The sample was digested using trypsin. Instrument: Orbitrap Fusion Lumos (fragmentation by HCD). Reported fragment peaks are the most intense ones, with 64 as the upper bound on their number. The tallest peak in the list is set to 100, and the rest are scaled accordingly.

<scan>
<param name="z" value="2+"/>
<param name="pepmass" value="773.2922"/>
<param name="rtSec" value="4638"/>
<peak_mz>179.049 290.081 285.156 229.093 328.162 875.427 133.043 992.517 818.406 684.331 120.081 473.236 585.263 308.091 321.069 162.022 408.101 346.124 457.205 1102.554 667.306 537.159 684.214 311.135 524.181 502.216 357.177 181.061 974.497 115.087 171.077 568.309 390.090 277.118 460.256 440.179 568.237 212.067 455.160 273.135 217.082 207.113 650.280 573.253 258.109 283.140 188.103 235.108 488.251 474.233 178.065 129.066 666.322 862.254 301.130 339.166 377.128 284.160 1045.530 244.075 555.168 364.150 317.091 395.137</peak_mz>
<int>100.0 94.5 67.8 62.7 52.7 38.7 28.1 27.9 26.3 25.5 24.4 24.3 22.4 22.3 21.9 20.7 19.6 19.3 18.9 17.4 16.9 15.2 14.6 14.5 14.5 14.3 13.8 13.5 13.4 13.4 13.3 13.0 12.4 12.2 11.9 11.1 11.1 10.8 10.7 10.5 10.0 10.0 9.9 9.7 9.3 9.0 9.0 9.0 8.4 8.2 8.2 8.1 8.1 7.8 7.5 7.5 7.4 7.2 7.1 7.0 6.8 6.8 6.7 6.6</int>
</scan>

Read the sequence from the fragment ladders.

The uncharged mass of the precursor at m/z 773.2922 (2+) is 1544.570 Da.

y series, reading in from the C-terminus, initial value water plus a proton (19.018):
y1 179.049: +160.031 = C(+57.02)
y2 308.091: +129.042 = E
y3 455.160: +147.069 = F
y? 862.254: +407.094 = a stretch that the mass alone does not identify
From the last y ion up to MH+: 683.32 = a stretch that the mass alone does not identify

b ions, from the N-terminus, starting at a proton (1.007):
b2 229.093: +228.086 = perhaps M + P, or N + N (order unknown)
b3 328.162: +99.069 = V
b4 457.205: +129.043 = E
b5 585.263: +128.058 = Q
b6 684.331: +99.068 = V

The steps fix [gap 228.086]VEQV[gap 407.094]FEC[Carbamidomethyl], where a mass stands for residues that they leave open.

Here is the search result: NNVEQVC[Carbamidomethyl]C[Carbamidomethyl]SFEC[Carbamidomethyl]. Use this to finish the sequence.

Gap 228.086 -> NN (228.086)
Gap 407.094 -> C[Carbamidomethyl]C[Carbamidomethyl]S (407.093)
The whole peptide comes to 1544.569 Da, against 1544.570 measured.

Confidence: high, 99%
Annotation: y1 = 179.049 | y2 = 308.091 | y3 = 455.160 | y6 = 862.254 | b2 = 229.093 | b3 = 328.162 | b4 = 457.205 | b5 = 585.263 | b6 = 684.331 | y2-H2O = 290.081 | y4-H2O = 524.181 | y5-H2O = 684.214 | b2-NH3 = 212.067 | b3-NH3 = 311.135 | b4-NH3 = 440.179 | b5-NH3 = 568.237 | b6-H2O = 666.322 | b6-NH3 = 667.306 | internal SF-CO = 207.113 | internal SF = 235.108 | internal EQ = 258.109 | internal FE = 277.118 | internal C[Carbamidomethyl]C[Carbamidomethyl] = 321.069 | internal VEQ-H2O = 339.166 | internal VEQ = 357.177 | internal SFE = 364.150 | internal C[Carbamidomethyl]SF-H2O = 377.128 | internal C[Carbamidomethyl]C[Carbamidomethyl]S-H2O = 390.090 | internal C[Carbamidomethyl]SF = 395.137 | internal C[Carbamidomethyl]C[Carbamidomethyl]S = 408.101 | internal C[Carbamidomethyl]C[Carbamidomethyl]SF = 555.168 | imm F = 120.081 | imm C(cam) = 133.043